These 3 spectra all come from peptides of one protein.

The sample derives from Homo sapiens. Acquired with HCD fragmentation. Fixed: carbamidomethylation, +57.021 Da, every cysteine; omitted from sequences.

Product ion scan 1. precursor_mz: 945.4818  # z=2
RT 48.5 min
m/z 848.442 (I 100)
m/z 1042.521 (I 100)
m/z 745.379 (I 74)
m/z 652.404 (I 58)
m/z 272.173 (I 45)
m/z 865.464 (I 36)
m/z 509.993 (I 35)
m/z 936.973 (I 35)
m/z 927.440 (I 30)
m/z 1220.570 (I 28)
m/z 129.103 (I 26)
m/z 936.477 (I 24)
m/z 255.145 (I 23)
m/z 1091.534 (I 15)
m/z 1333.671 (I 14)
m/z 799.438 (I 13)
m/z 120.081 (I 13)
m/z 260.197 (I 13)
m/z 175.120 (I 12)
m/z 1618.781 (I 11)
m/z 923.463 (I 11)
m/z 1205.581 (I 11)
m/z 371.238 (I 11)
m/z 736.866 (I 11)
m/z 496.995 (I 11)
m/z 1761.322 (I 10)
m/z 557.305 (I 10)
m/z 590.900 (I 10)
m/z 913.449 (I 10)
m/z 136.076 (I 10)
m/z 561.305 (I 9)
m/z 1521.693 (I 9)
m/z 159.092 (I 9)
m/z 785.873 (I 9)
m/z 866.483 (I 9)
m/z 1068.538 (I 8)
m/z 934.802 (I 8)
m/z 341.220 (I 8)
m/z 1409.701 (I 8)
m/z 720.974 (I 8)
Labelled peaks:
y1: 175.120
y2: 272.173
y3: 371.238
y6: 848.442
y8: 1091.534
y9: 1220.570
y10: 1333.671
y11²⁺: 745.379
b4: 557.305
b6: 799.438
b8: 1042.521
b9: 1205.581
b12: 1618.781
y2-NH3: 255.145
y11-NH3²⁺: 736.866
p-H2O²⁺: 936.477
p-NH3²⁺: 936.973
imm. Y: 136.076
imm. W: 159.092
Candidates, best first:
1. (+42.01)-TKERIEQDYWQVPR: 99%

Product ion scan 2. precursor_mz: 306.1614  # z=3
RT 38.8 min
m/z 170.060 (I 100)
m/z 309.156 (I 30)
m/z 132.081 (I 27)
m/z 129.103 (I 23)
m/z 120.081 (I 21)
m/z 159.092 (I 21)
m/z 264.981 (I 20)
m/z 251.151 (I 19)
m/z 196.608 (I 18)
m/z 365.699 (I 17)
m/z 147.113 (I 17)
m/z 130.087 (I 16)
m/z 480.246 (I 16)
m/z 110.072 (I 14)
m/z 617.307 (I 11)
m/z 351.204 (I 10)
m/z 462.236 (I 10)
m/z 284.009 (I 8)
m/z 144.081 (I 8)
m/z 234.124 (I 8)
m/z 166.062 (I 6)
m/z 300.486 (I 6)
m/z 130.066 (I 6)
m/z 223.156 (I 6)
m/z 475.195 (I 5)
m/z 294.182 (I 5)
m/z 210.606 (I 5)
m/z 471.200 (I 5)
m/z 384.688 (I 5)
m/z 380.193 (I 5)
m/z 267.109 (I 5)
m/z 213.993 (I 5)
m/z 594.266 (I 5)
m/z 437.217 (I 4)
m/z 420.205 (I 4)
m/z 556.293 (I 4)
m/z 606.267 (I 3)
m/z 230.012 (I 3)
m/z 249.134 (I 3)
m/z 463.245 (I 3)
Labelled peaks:
y1: 147.113
y2: 294.182
y3: 351.204
y4: 480.246
y5: 617.307
y5²⁺: 309.156
y6²⁺: 365.699
y1-H2O: 129.103
y1-NH3: 130.087
y4-H2O: 462.236
p-NH3³⁺: 300.486
int(LHE): 380.193
int(LHEG): 437.217
int(HEGF): 471.200
imm. H: 110.072
imm. F: 120.081
imm. W: 159.092
Candidates, best first:
1. WLHEGFK: 99%

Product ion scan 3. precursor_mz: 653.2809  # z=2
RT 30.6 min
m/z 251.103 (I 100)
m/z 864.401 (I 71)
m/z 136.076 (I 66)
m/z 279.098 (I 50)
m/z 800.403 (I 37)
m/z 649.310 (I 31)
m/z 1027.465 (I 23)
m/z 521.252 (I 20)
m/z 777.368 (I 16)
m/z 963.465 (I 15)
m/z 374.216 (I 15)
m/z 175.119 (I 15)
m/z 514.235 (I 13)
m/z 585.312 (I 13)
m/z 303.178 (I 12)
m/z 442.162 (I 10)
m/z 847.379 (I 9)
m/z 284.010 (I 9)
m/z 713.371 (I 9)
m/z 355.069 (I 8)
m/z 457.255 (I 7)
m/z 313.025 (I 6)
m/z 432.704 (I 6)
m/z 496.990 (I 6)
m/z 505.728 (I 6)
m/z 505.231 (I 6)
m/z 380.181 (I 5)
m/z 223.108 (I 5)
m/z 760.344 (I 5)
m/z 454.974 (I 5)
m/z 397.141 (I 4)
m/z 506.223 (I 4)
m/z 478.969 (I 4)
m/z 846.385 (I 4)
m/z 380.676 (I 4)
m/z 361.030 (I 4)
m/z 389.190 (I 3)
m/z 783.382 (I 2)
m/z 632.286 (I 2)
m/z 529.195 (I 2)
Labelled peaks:
y1: 175.119
y2: 303.178
y3: 374.216
y4: 521.252
y5: 649.310
y6: 777.368
y6²⁺: 389.190
y7: 864.401
y7²⁺: 432.704
y8: 1027.465
y8²⁺: 514.235
b2: 279.098
b3: 442.162
b4: 529.195
y4-CH4SO: 457.255
y5-CH4SO: 585.312
y5-NH3: 632.286
y6-CH4SO: 713.371
y6-NH3: 760.344
y6-NH3²⁺: 380.676
y7-CH4SO: 800.403
y7-H2O: 846.385
y7-NH3: 847.379
y8-CH4SO: 963.465
y8-H2O²⁺: 505.231
y8-NH3²⁺: 505.728
a2: 251.103
imm. Y: 136.076
Candidates, best first:
1. DYYSQQM(+15.99)AQR: 99%

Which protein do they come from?
Guanylate-binding protein 6 (GBP6, Q6ZN66).

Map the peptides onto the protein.
DYYSQQMAQR (332-341), TKERIEQDYWQVPR (438-451), WLHEGFK (559-565).

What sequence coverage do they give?
They account for 31 of the protein's 633 residues (5%).